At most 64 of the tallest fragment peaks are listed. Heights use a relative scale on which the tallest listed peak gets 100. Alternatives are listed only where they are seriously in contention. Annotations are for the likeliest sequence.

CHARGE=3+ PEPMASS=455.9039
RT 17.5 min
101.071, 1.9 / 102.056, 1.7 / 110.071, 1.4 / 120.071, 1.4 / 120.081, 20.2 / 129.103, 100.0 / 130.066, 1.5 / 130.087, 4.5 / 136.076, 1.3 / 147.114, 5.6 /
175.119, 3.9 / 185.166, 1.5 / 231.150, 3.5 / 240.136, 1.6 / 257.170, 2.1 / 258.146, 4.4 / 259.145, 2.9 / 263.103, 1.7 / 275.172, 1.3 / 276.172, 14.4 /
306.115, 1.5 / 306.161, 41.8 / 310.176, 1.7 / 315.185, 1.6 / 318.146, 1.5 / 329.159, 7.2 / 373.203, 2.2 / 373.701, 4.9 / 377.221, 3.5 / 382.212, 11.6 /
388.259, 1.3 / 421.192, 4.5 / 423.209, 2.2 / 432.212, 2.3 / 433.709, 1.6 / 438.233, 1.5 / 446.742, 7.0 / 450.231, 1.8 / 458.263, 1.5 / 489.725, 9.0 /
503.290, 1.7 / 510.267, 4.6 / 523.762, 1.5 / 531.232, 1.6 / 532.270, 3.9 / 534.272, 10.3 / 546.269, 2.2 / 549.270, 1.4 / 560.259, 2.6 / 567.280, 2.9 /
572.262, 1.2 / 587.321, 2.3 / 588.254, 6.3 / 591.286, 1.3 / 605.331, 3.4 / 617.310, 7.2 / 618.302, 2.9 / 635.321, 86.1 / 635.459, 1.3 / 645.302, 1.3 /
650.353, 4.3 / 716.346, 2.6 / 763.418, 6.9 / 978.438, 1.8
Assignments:
- 147.114: y1
- 275.172: y2
- 388.259: y3
- 503.290: y4
- 650.353: y5
- 329.159: b3
- 531.232: b4
- 588.254: b5
- 716.346: b6
- 432.212: b7++
- 978.438: b8
- 489.725: b8++
- 546.269: b9++
- 129.103: y1-H2O
- 130.087: y1-NH3
- 258.146: y2-NH3
- 510.267: y8-H2O++
- 423.209: b7-H2O++
- 560.259: a5
- 450.231: precursor-NH3+++
- 101.071: immonium Q
- 120.081: immonium F
Candidate peptides:
1. GRDW[+15.9949]GKFDIQK	0.90
Modifications: oxidation on W4 | Calculated monoisotopic mass: 1364.6837 Da | Precursor error: +4.5 ppm | Intensity explained: 42% | Cleavages seen: 8 of 10 | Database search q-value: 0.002 | Source protein: Dissimilatory-type sulfite reductase subunit alpha (dsrA, A0A6N7IRH1) | Observed mass: 1364.690 Da

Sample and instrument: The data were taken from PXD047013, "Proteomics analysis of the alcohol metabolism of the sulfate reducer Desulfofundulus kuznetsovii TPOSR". The biological source of the sample is Desulfofundulus sp. TPOSR. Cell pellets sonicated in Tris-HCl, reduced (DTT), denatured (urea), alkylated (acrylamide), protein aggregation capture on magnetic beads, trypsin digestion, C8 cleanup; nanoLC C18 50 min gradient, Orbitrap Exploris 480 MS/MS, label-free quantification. Cleavage enzyme: trypsin. Fragmentation by HCD; spectra measured on Orbitrap Exploris 480.